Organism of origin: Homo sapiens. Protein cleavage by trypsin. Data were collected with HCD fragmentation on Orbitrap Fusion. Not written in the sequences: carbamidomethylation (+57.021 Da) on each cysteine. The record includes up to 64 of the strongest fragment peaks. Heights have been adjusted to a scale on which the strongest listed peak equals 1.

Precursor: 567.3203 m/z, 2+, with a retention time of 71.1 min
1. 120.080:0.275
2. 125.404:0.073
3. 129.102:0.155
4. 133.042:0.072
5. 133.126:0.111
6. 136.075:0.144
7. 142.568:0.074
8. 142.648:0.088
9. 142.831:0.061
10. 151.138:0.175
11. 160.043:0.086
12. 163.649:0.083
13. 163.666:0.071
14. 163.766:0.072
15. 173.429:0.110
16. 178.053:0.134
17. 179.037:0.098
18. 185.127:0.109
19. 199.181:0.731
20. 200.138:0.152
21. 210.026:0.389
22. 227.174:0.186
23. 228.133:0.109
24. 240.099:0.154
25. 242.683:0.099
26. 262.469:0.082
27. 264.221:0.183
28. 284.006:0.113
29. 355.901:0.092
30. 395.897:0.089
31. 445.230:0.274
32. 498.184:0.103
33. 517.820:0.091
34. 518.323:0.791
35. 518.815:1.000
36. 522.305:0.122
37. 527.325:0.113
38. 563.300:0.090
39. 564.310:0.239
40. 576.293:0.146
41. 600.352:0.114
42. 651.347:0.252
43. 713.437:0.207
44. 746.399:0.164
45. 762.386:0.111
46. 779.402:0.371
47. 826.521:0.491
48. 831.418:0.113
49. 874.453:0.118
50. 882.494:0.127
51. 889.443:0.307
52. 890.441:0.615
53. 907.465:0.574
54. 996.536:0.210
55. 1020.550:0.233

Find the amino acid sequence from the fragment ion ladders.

The neutral mass of the precursor (m/z 567.3203, 2+) is 1132.626 Da.

We read the y series from the C-terminus, starting from water plus a proton (19.018):
y1 151.138: +132.120 = K(+4.03)
y2 264.221: +113.083 = L/I
y4 522.305: +258.084 = a mass that would fit E + E
y5 651.347: +129.042 = E
y6 779.402: +128.055 = Q
y7 907.465: +128.063 = Q
y8 1020.550: +113.085 = L/I
MH+ minus the last y ion: 113.08 = L/I

Combined: LLQQE(258.084 Da)LK(+4). These steps give only the mass of each gap. L is written for L/I.

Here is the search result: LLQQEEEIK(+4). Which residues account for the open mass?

EE accounts for the 258.084 gap (calc. 258.085).
Its calculated mass is 1132.628 Da, and the precursor gives 1132.626.

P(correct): 0.99
Peak identities: 199.181 a2; 890.441 y7-17; 907.465 y7; 779.402 y6; 445.230 y7-18^2+; 651.347 y5; 1020.550 y8; 227.174 b2; 264.221 y2; 151.138 y1; 522.305 y4; 762.386 y6-17; 133.126 y1-18